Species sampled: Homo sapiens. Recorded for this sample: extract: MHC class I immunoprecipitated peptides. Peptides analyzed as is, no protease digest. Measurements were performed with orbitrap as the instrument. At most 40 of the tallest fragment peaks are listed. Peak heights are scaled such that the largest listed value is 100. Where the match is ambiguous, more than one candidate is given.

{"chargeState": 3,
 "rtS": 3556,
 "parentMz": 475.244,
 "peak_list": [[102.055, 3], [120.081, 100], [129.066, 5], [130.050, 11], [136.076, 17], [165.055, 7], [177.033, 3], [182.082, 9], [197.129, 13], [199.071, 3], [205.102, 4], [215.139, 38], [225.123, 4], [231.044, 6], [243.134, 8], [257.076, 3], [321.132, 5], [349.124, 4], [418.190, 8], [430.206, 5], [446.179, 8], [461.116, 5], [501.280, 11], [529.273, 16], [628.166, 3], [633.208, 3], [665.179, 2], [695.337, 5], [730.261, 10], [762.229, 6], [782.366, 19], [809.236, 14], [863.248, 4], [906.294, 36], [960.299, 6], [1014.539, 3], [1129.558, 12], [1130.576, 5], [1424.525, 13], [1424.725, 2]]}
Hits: {"DSRAVLSERDLY": "99%"}
Mods: none
Chemical formula: C60H98N18O22
Calculated monoisotopic mass: 1422.7103 Da
Bonds covered: 7 of 11
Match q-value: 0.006
Protein match: A-kinase anchor protein 8-like (AKAP8L, Q9ULX6)
Protein positions: 129-140
Precursor neutral mass: 1422.710 Da
Order not fixed by the main ion series: D1-A4, E8-R9
Peak assignments: immonium E = 102.055 | immonium Y = 136.076 | y1 = 182.082 | b4 = 430.206 | a5 = 501.280 | b5 = 529.273 | y5 = 695.337 | y6 = 782.366 | b9 = 1014.539 | b10 = 1129.558